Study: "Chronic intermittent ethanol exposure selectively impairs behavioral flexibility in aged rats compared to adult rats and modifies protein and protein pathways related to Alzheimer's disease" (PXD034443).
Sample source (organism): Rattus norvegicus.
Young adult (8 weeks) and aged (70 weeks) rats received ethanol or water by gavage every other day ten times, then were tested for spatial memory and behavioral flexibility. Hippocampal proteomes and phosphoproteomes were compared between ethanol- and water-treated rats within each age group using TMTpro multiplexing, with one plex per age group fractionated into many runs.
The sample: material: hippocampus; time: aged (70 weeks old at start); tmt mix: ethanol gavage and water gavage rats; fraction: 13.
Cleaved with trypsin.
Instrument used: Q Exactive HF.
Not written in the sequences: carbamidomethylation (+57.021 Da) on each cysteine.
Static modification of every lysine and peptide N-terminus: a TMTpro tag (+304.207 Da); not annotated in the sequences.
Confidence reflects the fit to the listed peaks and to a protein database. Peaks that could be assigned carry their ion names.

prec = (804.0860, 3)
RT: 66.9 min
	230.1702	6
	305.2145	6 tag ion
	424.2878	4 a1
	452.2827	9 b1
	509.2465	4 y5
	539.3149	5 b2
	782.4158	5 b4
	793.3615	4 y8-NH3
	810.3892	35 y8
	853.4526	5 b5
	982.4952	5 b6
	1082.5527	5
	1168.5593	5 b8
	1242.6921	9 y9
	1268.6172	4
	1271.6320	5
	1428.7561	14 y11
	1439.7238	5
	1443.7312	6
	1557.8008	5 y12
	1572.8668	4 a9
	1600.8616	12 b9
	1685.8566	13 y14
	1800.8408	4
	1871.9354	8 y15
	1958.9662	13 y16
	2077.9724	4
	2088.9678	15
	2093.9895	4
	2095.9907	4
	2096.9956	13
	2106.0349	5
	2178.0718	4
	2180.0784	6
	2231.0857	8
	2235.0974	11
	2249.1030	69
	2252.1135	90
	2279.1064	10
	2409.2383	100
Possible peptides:
#1 FSWGAEGQ(deam)KPGFGYGGR	0.98
Mods: deamidation on Q8; Calculated monoisotopic mass: 2409.2363 Da; Explained intensity: 30%; Bonds covered: 9 of 16; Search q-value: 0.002; Observed mass: 2409.236 Da; Stretches of unproven order: G7-Q8, P10-F12, G13-R17